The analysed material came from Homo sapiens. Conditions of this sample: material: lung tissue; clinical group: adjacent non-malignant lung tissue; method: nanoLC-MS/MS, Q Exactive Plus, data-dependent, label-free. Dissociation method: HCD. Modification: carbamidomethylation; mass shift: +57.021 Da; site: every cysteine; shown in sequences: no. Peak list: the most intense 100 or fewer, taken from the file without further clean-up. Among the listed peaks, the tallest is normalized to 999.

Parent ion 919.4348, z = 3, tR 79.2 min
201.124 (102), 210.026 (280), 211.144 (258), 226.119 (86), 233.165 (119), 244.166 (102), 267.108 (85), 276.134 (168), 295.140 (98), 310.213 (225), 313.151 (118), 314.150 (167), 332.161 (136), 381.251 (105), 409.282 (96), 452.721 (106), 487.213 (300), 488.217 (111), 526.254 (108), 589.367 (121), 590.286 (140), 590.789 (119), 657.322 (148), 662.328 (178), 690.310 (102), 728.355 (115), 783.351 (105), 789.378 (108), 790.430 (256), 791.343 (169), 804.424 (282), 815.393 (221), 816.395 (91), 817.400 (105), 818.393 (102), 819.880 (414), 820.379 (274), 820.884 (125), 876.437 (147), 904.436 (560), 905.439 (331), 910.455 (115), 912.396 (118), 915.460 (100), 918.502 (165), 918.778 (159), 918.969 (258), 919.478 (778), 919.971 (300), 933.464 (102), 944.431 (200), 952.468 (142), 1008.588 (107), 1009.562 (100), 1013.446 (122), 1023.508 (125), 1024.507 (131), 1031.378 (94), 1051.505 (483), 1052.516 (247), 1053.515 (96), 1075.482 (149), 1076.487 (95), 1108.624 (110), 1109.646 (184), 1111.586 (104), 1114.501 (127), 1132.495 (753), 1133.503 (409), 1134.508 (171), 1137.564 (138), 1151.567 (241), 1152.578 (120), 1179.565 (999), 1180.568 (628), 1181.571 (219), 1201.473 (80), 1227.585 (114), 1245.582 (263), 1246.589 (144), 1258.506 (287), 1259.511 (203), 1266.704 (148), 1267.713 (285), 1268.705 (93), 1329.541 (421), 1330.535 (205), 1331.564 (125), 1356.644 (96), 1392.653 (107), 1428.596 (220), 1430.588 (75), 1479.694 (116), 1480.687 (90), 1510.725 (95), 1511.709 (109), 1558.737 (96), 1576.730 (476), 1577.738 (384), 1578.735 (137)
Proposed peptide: FRCPETLFQPSFIGMESAGIHETT isolated at M+1, fairly confident
Modified residues: only the fixed ones | Calculated monoisotopic mass: 2754.2782 Da | Backbone bonds with an ion: 15 of 23
Marked peaks: b9 1179.565; y11 1132.495; b9 isotope 1180.568; b7 904.436; b8 1051.505; y15 1576.730; y11 isotope 1133.503; y15 isotope 1577.738; b7 isotope 905.439; y4 487.213; y12 1245.582; b8 isotope 1052.516; a9 1151.567; y8 815.393; b9 2nd isotope 1181.571; y9 944.431; y11 2nd isotope 1134.508; b6 791.343; int. FQ 276.134; int. PSF-H2O 314.150; y10 1075.482; y6 657.322; a7 876.437; y12 isotope 1246.589; b9 2+ 590.286; y21-H2O 2+ 1137.564; y15 2nd isotope 1578.735; int. PSF 332.161; y19-H2O 2+ 1024.507; y11-H2O 1114.501; a8 1023.508; a9 isotope 1152.578; b9 2+ isotope 590.789; int. QPS 313.151; y14 1479.694; y7 728.355; y12-H2O 1227.585; y4 isotope 488.217; b8 2+ 526.254; y13 1392.653; b7 2+ 452.721; b5 690.310; int. QPS-H2O 295.140; b8 2nd isotope 1053.515; y15-H2O 1558.737; y10 isotope 1076.487; b12 1510.725; y8 isotope 816.395; y14 isotope 1480.687; int. QP 226.119; int. HE 267.108